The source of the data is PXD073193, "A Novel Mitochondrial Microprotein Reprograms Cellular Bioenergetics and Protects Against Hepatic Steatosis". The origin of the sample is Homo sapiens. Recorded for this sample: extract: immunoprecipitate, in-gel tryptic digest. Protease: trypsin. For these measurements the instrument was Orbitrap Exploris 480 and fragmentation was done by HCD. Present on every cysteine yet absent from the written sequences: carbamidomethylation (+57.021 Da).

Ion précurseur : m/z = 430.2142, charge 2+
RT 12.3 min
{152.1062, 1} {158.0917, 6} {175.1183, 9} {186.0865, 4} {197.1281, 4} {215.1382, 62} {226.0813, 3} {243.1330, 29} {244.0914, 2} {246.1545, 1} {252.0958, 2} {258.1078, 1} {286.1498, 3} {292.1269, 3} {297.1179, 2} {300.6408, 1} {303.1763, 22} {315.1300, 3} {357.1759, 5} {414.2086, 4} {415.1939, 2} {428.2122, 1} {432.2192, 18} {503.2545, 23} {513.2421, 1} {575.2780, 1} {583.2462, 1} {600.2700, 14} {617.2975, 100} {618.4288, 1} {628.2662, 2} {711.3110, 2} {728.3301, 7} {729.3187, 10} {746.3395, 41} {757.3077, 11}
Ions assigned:
175.1183 → y1
246.1545 → y2
303.1763 → y3
432.2192 → y4
503.2545 → y5
617.2975 → y6
746.3395 → y7
243.1330 → b2
357.1759 → b3
428.2122 → b4
158.0917 → y1-NH3
286.1498 → y3-NH3
414.2086 → y4-H2O
415.1939 → y4-NH3
600.2700 → y6-NH3
300.6408 → y6-NH3(2+)
728.3301 → y7-H2O
729.3187 → y7-NH3
215.1382 → a2
186.0865 → int NA
226.0813 → int EN-H2O
244.0914 → int EN
258.1078 → int AEG
297.1179 → int ENA-H2O
315.1300 → int ENA
Peptide call: LENAEGAR
Confidence in the match: 0.99
Modifications: none | Monoisotopic mass: 858.4195 Da | Matched intensity: 93% | Species: Homo sapiens | Residues whose order the peaks leave open: none